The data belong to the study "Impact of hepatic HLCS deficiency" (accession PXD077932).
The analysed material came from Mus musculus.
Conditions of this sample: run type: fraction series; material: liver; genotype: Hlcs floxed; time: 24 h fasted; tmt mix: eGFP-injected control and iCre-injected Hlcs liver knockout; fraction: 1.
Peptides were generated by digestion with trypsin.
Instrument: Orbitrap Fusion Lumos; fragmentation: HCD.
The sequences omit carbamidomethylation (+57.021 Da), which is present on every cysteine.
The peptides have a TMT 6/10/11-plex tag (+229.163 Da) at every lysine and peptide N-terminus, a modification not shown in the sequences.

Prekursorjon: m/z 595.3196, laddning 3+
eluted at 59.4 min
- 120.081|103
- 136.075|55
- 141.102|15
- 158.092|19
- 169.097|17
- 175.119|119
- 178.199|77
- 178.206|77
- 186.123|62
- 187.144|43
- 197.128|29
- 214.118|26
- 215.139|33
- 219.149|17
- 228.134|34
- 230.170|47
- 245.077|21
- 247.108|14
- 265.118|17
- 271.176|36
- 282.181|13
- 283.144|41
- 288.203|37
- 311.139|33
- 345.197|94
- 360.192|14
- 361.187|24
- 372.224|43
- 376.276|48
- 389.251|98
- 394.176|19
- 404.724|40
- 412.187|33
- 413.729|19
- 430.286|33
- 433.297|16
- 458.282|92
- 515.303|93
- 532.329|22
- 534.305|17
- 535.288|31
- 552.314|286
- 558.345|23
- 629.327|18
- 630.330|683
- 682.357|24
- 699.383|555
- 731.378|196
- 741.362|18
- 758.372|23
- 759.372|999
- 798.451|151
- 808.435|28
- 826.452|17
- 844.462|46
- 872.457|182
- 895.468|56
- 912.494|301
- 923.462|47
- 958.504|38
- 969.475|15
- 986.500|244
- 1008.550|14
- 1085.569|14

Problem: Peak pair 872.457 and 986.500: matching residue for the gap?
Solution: The two peaks differ by 114.043; this matches asparagine (N), residue mass 114.043.

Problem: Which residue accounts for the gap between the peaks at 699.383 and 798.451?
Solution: The gap is 99.068, which matches valine (V), residue mass 99.068.

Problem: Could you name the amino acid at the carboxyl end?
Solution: R (arginine).

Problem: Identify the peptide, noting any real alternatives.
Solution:
  DIGDEINVFYTIR: 99%

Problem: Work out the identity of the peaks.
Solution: 175.12 (y1) | 288.20 (y2) | 389.25 (y3) | 552.31 (y4) | 699.38 (y5) | 798.45 (y6) | 912.49 (y7) | 345.20 (b1) | 458.28 (b2) | 515.30 (b3) | 630.33 (b4) | 759.37 (b5) | 872.46 (b6) | 986.50 (b7) | 1085.57 (b8) | 158.09 (y1-NH3) | 271.18 (y2-NH3) | 372.22 (y3-NH3) | 186.12 (y3-H2O^2) | 534.31 (y4-H2O) | 535.29 (y4-NH3) | 682.36 (y5-NH3) | 895.47 (y7-NH3) | 1008.55 (y8-NH3) | 741.36 (b5-H2O) | 969.48 (b7-NH3) | 430.29 (a2) | 731.38 (a5) | 844.46 (a6) | 958.50 (a7) | 187.14 (int(TI-CO)) | 197.13 (int(TI-H2O)) | 214.12 (int(NV)) | 215.14 (int(TI)) | 228.13 (int(IN)) | 245.08 (int(DE)) | 247.11 (int(YT-H2O)) | 265.12 (int(YT)) | 283.14 (int(FY-CO)) | 311.14 (int(FY)) | 361.19 (int(NVF)) | 394.18 (int(FYT-H2O)) | 412.19 (int(FYT)) | 120.08 (Imm-F) | 136.08 (Imm-Y) | 230.17 (intact tag)

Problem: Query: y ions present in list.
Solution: y1, y2, y3, y4, y5, y6 and y7.